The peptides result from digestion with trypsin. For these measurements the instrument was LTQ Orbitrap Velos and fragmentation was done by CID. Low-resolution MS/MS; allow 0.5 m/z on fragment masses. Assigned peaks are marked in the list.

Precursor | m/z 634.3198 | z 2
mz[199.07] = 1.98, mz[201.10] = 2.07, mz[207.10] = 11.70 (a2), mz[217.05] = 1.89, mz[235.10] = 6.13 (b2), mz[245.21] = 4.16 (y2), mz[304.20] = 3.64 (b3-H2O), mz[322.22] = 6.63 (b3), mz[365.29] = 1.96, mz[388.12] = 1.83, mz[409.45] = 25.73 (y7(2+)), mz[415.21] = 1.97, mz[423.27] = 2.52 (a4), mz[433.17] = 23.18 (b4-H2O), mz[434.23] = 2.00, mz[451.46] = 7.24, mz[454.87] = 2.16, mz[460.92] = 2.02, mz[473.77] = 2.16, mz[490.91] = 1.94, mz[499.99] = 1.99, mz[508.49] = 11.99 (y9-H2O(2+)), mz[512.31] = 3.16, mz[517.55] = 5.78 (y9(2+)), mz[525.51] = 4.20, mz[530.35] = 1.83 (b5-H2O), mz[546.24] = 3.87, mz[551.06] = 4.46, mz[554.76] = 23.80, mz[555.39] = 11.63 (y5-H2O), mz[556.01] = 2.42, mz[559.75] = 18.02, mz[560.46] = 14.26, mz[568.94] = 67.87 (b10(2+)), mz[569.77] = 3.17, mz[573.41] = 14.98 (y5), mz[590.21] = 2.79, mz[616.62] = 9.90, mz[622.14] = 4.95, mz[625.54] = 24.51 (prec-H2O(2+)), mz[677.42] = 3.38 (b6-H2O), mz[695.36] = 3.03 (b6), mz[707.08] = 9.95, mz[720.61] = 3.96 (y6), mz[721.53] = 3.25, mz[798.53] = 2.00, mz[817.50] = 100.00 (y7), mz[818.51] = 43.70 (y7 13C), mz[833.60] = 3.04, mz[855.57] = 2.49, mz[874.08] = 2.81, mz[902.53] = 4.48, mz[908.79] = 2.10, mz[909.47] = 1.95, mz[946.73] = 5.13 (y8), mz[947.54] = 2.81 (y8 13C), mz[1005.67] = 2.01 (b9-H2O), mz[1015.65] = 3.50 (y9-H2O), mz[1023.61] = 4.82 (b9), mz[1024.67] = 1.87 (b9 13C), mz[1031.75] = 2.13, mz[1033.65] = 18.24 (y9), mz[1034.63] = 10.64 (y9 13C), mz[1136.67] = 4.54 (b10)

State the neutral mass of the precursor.
Taking the proton mass 1.00728 off the m/z and then multiplying by 2 gives 1266.625 Da.

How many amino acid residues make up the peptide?
Peptide length = 11 residues.

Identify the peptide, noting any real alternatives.
SFSEPFGRDLL, probability 99%

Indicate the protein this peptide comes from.
Myeloid leukemia factor 1 (MLF1, P58340), residues 32 to 42.